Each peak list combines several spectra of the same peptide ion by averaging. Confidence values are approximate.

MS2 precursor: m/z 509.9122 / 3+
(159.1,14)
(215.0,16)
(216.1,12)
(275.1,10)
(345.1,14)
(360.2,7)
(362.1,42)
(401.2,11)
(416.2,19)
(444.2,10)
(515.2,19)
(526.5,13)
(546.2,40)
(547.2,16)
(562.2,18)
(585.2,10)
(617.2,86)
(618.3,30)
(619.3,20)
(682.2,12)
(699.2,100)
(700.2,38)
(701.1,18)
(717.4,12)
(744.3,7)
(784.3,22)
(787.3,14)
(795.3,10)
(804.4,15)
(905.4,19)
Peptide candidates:
* HC(cam)GNDDLVALASQK, fairly confident, 90%
Mods: carbamidomethylation on C2 | Stretches of unproven order: H1-D6, L7-V8, L10-A11, Q13-K14
Annotation: y2+ 275.1, y3+ 362.1, y5+ 546.2, y6+ 617.2, b6+ 699.2, y3-NH3+ 345.1, y4-NH3+ 416.2, b6-NH3+ or b13-H2O++ 682.2, y5+ M+1 547.2, y6+ M+1 618.3, b6+ M+1 700.2

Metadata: The sample comes from Zea mays. Fragmentation technique: HCD. Expect fragment mass errors of up to 0.5 m/z.